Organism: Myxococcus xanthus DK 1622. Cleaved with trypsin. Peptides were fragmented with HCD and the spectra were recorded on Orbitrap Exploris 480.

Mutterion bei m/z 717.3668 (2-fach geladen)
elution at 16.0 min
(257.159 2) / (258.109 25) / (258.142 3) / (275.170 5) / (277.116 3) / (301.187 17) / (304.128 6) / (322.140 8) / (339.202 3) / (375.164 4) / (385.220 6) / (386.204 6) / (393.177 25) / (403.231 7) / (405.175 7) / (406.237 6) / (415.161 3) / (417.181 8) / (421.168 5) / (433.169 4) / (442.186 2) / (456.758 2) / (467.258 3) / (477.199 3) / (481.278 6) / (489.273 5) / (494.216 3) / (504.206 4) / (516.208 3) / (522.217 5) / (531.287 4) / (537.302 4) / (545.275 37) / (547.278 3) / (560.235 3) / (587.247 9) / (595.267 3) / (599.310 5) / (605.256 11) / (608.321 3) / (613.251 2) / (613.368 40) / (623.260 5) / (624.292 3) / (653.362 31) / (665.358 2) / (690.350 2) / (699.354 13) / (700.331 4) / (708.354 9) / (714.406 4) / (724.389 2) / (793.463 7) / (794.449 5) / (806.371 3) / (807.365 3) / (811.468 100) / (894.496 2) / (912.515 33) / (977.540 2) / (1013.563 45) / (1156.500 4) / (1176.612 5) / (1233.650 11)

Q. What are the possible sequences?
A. AEGYTTPTPIQQK
Conf.: very high, 99%

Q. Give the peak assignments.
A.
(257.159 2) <y2-18> / (258.109 25) <b3> / (258.142 3) <y2-17> / (275.170 5) <y2> / (277.116 3) <n/a> / (301.187 17) <n/a> / (304.128 6) <internal GYT-18> / (322.140 8) <internal GYT> / (339.202 3) <internal PIQ> / (375.164 4) <n/a> / (385.220 6) <y3-18> / (386.204 6) <y3-17> / (393.177 25) <a4> / (403.231 7) <y3> / (405.175 7) <n/a> / (406.237 6) <y7^2> / (415.161 3) <n/a> / (417.181 8) <n/a> / (421.168 5) <b4> / (433.169 4) <n/a> / (442.186 2) <n/a> / (456.758 2) <y8^2> / (467.258 3) <internal PIQQ> / (477.199 3) <n/a> / (481.278 6) <n/a> / (489.273 5) <n/a> / (494.216 3) <n/a> / (504.206 4) <b5-18> / (516.208 3) <n/a> / (522.217 5) <b5> / (531.287 4) <n/a> / (537.302 4) <internal PTPIQ> / (545.275 37) <n/a> / (547.278 3) <n/a> / (560.235 3) <n/a> / (587.247 9) <n/a> / (595.267 3) <a6> / (599.310 5) <n/a> / (605.256 11) <b6-18> / (608.321 3) <y11-18^2> / (613.251 2) <n/a> / (613.368 40) <y5> / (623.260 5) <b6> / (624.292 3) <n/a> / (653.362 31) <n/a> / (665.358 2) <internal PTPIQQ> / (690.350 2) <n/a> / (699.354 13) <n/a> / (700.331 4) <n/a> / (708.354 9) <prec-18^2> / (714.406 4) <y6> / (724.389 2) <n/a> / (793.463 7) <y7-18> / (794.449 5) <y7-17> / (806.371 3) <n/a> / (807.365 3) <n/a> / (811.468 100) <y7> / (894.496 2) <y8-18> / (912.515 33) <y8> / (977.540 2) <n/a> / (1013.563 45) <y9> / (1156.500 4) <n/a> / (1176.612 5) <y10> / (1233.650 11) <y11>

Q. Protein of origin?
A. DEAD-box ATP-dependent RNA helicase RhpA (MXAN_4081, Q1D514), residues 18 to 30.

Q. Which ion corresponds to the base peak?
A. The ion y7 accounts for m/z 811.468: the last 7 residues (PTPIQQK), charge 1+.

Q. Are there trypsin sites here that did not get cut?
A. Zero.